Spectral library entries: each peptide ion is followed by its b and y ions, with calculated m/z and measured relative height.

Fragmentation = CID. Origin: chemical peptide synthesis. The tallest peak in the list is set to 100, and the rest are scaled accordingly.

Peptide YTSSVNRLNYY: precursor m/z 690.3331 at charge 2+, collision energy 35
265.118: 11% b2
345.145: 58% y2
352.150: 1% b3
439.182: 2% b4
459.187: 17% y3
461.243: 1% b8²⁺
514.762: 1% y8²⁺
518.265: 13% b9²⁺
538.251: 7% b5
558.278: 12% y9²⁺
572.271: 16% y4
599.796: 100% b10²⁺
608.801: 6% y10²⁺
652.294: 2% b6
728.373: 9% y5
808.395: 23% b7
842.416: 46% y6
921.479: 49% b8
941.484: 10% y7
1028.516: 11% y8
1035.522: 82% b9
1115.548: 37% y9
1198.585: 10% b10
1216.596: 2% y10

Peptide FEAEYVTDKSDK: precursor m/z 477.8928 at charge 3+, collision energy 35
277.118: 14% b2
347.174: 1% y6²⁺
348.155: 1% b3
542.761: 4% y9²⁺
578.280: 100% y10²⁺
643.283: 13% b11²⁺
693.341: 2% y6

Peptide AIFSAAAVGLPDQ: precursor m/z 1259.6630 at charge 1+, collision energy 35
472.240: 2% y4
529.262: 2% y5
561.303: 2% b6
628.330: 6% y6
632.340: 9% b7
699.367: 7% y7
731.409: 32% b8
770.404: 18% y8
788.430: 46% b9
901.514: 100% b10
998.567: 1% b11
1075.542: 2% y11
1113.594: 2% b12

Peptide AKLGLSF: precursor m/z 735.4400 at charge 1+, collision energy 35
253.118: 9% y2
313.223: 16% b3
366.202: 4% y3
370.245: 20% b4
423.224: 2% y4
483.329: 100% b5
536.308: 59% y5
570.361: 90% b6
664.403: 10% y6

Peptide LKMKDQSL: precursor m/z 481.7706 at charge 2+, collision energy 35
219.134: 5% y2
242.186: 22% b2
347.193: 9% y3
361.181: 1% y6²⁺
373.227: 8% b3
416.223: 15% b7²⁺
425.229: 49% y7²⁺
462.219: 3% y4
501.322: 5% b4
590.314: 17% y5
616.349: 15% b5
721.355: 100% y6
744.407: 7% b6
831.439: 4% b7
849.450: 4% y7

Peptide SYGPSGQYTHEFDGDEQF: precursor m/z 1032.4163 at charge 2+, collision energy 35
294.145: 1% y2
405.177: 3% b4
423.187: 5% y3
538.214: 2% y4
595.236: 8% y5
677.289: 2% b7
710.263: 9% y6
735.302: 1% b13²⁺
786.815: 3% y13²⁺
821.326: 23% b15²⁺
830.332: 1% y14²⁺
840.352: 5% b8
857.331: 12% y7
878.858: 11% y15²⁺
885.848: 21% b16²⁺
907.369: 46% y16²⁺
941.400: 53% b9
949.877: 100% b17²⁺
986.374: 6% y8
988.900: 5% y17²⁺
1078.459: 8% b10
1123.433: 11% y9
1207.501: 16% b11
1224.480: 11% y10
1354.570: 27% b12
1387.544: 7% y11
1469.597: 21% b13
1515.602: 3% y12
1526.618: 3% b14
1572.624: 7% y13
1641.645: 16% b15
1770.688: 13% b16

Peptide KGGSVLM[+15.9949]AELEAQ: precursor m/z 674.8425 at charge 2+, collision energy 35
218.114: 22% y2
243.145: 2% b3
330.177: 2% b4
347.156: 7% y3
429.246: 7% b5
445.226: 2% b9²⁺
460.240: 15% y4
501.768: 5% b10²⁺
542.330: 13% b6
566.289: 38% b11²⁺
589.283: 6% y5
601.808: 64% b12²⁺
660.320: 14% y6
689.365: 19% b7
760.402: 14% b8
807.355: 9% y7
889.445: 33% b9
920.439: 7% y8
1002.529: 35% b10
1019.508: 7% y9
1131.571: 91% b11
1202.609: 100% b12

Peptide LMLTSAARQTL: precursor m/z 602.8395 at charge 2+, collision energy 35
233.150: 5% y2
245.132: 14% b2
358.216: 7% b3
361.208: 3% y3
373.711: 2% y7²⁺
424.235: 2% y8²⁺
459.264: 9% b4
480.777: 19% y9²⁺
486.768: 9% b9²⁺
517.309: 22% y4
537.292: 100% b10²⁺
546.296: 15% b5
588.346: 19% y5
617.333: 5% b6
659.383: 17% y6
688.370: 5% b7
746.416: 23% y7
844.471: 11% b8
847.463: 29% y8
960.547: 29% y9
972.530: 14% b9
1073.577: 3% b10
1091.588: 1% y10

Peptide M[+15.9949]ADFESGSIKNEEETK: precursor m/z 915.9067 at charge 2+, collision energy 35
334.107: 7% b3
377.203: 3% y3
481.175: 4% b4
506.246: 11% y4
539.275: 2% y9²⁺
541.745: 1% b10²⁺
567.786: 2% y10²⁺
598.766: 1% b11²⁺
610.218: 10% b5
611.302: 11% y11²⁺
635.288: 8% y5
663.288: 4% b12²⁺
675.823: 3% y12²⁺
697.250: 5% b6
727.809: 3% b13²⁺
749.331: 100% y6
754.271: 3% b7
792.330: 6% b14²⁺
806.870: 19% y14²⁺
841.303: 10% b8
842.854: 9% b15²⁺
877.426: 33% y7
954.387: 8% b9
990.510: 11% y8
1077.542: 11% y9
1082.482: 2% b10
1134.564: 26% y10
1196.525: 3% b11
1221.596: 50% y11
1325.568: 9% b12
1350.638: 15% y12
1454.610: 7% b13
1497.707: 9% y13
1583.653: 16% b14
1612.734: 2% y14
1684.701: 4% b15

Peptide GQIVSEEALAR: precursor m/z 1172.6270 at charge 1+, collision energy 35
359.240: 6% y3
398.240: 3% b4
430.277: 89% y4
485.272: 7% b5
559.320: 100% y5
614.314: 4% b6
688.362: 18% y6
743.357: 7% b7
775.394: 28% y7
814.394: 41% b8
874.463: 35% y8
927.478: 24% b9
987.547: 35% y9
998.515: 18% b10
1115.605: 11% y10

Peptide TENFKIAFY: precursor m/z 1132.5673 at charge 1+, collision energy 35
345.140: 3% b3
492.209: 13% b4
620.304: 10% b5
641.366: 9% y5
733.388: 53% b6
788.434: 6% y6
804.425: 51% b7
902.477: 6% y7
951.493: 100% b8

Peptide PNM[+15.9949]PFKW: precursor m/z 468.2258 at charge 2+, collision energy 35
205.097: 68% y1
212.103: 39% b2
333.192: 34% y2
359.138: 80% b3
362.678: 5% y5²⁺
366.181: 9% b6²⁺
419.699: 10% y6²⁺
456.191: 24% b4
480.261: 5% y3
577.313: 95% y4
603.260: 52% b5
724.349: 45% y5
731.354: 100% b6
838.392: 17% y6